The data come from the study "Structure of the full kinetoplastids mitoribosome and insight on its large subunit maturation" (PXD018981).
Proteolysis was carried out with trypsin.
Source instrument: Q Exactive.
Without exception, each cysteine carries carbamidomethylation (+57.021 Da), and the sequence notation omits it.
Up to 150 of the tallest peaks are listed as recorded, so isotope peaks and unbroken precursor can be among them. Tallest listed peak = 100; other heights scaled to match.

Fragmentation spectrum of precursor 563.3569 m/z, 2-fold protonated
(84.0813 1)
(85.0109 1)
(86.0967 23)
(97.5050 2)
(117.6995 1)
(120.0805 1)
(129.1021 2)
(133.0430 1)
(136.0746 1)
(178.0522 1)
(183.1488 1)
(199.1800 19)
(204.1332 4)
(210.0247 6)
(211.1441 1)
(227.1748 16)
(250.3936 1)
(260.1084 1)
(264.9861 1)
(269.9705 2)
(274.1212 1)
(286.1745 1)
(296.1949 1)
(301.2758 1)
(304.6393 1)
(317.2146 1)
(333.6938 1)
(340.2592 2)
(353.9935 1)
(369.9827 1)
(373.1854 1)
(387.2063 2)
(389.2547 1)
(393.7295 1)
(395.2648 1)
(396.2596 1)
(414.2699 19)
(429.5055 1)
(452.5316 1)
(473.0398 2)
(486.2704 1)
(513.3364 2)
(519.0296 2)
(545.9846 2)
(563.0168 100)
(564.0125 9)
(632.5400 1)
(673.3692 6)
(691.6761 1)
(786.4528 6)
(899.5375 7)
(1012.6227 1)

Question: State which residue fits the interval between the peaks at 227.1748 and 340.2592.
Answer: The peaks are 113.0844 apart, matching leucine or isoleucine (L/I) with residue mass 113.0841.

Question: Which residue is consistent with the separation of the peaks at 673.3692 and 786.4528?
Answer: With a residue mass of 113.0841, leucine or isoleucine (L/I) matches the gap of 113.0836.

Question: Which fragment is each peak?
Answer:
204.13 y2
317.21 y3
414.27 y4
513.34 y5
673.37 y6
786.45 y7
393.73 y7 2+
899.54 y8
1012.62 y9
227.17 b2
340.26 b3
129.10 y1-H2O
396.26 y4-H2O
199.18 a2
183.15 int(PL-CO)
211.14 int(PL)
274.12 int(LC)
387.21 int(LLC)
486.27 int(LLCV)
84.08 imm(K-NH3)
86.10 imm(L/I)
133.04 imm(C(cam))

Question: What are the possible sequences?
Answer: {"LLLLCVPLGK": "confident, 99%"}

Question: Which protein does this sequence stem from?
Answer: Uncharacterized protein (ECC02_009156, A0A7J6XUY3, Trypanosoma cruzi), residues 114 to 123.

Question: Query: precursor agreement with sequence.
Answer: The error is +0.1 ppm, given a calculated m/z of 563.3568.